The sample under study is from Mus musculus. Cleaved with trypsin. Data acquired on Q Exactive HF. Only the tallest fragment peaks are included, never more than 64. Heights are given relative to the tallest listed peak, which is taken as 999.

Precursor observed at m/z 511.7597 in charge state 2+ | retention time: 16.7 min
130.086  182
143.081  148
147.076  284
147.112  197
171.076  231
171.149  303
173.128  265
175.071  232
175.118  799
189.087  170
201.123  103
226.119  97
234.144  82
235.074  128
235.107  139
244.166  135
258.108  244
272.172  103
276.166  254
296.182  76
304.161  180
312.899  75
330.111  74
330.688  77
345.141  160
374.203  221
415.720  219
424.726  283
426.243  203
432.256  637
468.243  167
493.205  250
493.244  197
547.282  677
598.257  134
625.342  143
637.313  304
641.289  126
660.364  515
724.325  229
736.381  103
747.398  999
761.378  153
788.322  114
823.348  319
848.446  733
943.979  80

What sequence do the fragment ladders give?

The precursor at m/z 511.7597, charge 2+, has a neutral mass of 1021.505 Da.

In the y series, reading runs from the C-terminus and begins at water plus a proton (19.018):
y1 175.118: +156.100 = R
y2 304.161: +129.043 = E
y3 432.256: +128.095 = K
y4 547.282: +115.026 = D
y5 660.364: +113.082 = L/I
y6 747.398: +87.034 = S
y7 848.446: +101.048 = T
What remains between the final y ion and the whole peptide (MH+)? 174.07 = possibly A + C, or S + S (order not shown)

Result: {174.07}TSLDKER, incomplete where a mass is shown. Each L may be isoleucine.

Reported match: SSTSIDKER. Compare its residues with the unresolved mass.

174.07: SS, 174.064 by calculation
Calculated mass 1021.504 Da; observed 1021.505 Da.

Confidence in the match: 99%
Matched peaks: a2 147.076, int ST-H2O 171.076, int SI-CO 173.128, b2 175.071, y1 175.118, int ST 189.087, int SI 201.123, b3-H2O 258.108, y2 304.161, y5²⁺ 330.688, b4-H2O 345.141, y6²⁺ 374.203, y7-H2O²⁺ 415.720, y7²⁺ 424.726, y3 432.256, y8²⁺ 468.243, y4 547.282, y5 660.364, y6 747.398, y7 848.446